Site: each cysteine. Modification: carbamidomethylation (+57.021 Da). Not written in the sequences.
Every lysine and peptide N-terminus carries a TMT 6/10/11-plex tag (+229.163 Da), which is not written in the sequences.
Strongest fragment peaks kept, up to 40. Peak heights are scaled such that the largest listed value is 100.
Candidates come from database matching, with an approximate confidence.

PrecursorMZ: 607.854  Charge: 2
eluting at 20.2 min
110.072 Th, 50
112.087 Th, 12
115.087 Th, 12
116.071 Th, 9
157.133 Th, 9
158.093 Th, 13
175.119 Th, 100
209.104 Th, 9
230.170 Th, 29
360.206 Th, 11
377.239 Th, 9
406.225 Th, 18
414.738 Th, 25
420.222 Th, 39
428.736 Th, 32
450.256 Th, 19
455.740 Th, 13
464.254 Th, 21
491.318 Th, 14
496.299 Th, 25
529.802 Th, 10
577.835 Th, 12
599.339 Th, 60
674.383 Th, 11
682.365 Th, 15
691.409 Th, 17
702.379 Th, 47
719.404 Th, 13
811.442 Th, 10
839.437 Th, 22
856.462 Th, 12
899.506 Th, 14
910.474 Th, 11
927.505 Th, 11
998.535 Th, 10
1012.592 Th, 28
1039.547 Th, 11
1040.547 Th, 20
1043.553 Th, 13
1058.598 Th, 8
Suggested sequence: FRGEHALR - near certain, 99%
Elemental formula: C51[13C]4H88N17[15N]O13 | Theoretical neutral mass: 1213.6883 Da | Share of listed intensity explained: 71% | Cleavages seen: 6 of 7 | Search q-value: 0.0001 | Protein's organism: Mus musculus | Precursor neutral mass: 1213.693 Da | Order not fixed by the main ion series: G3-E4
Explained peaks:
y1	175.119
y4	496.299
y6	682.365
b1	377.239
b4	719.404
b4^2	360.206
b5	856.462
b5^2	428.736
b6	927.505
b6^2	464.254
y1-17	158.093
b4-17	702.379
b5-17	839.437
b5-17^2	420.222
b6-17	910.474
b6-17^2	455.740
a4	691.409
a6	899.506
precursor-17^2	599.339
HA internal	209.104
imm(H)	110.072
imm(R-17)	112.087
tag ion	230.170

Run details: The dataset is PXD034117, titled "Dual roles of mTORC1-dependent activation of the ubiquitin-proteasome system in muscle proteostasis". The biological source of the sample is Mus musculus. The proteins were cleaved with trypsin. Analysis was carried out on Q Exactive HF.